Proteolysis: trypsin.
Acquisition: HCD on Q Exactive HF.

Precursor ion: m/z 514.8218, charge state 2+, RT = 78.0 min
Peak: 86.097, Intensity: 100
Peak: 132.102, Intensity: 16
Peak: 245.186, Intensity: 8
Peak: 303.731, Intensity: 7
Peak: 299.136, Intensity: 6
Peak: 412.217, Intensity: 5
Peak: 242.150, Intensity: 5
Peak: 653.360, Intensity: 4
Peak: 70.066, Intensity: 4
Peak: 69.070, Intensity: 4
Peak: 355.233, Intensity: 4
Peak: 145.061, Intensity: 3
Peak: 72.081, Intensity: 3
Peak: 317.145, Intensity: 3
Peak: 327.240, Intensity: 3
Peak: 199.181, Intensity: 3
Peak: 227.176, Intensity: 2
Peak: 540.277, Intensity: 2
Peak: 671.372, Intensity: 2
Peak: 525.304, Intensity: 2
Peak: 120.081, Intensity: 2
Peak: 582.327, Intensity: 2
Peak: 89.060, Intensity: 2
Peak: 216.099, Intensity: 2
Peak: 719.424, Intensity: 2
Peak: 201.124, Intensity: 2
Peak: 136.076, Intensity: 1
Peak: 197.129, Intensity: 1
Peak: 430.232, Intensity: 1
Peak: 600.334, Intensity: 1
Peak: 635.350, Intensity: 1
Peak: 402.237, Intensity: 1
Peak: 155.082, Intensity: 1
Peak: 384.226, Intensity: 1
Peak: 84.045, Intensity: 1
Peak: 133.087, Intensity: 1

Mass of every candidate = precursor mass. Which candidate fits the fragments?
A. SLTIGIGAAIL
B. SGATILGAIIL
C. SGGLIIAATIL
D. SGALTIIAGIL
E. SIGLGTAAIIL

Result: B, SGATILGAIIL.

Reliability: 99%
Assigned peaks:
y(1) 132.102
y(2) 245.186
b(2) 145.061
b(3) 216.099
b(4) 317.145
b(5) 430.232
b(7) 600.334
b(8) 671.372
y(2)-H2O 227.176
b(4)-H2O 299.136
b(5)-H2O 412.217
b(6)-H2O 525.304
b(7)-H2O 582.327
b(8)-H2O 653.360
a(5) 402.237
int(LGA) 242.150
int(ILGA) 355.233
immonium L/I 86.097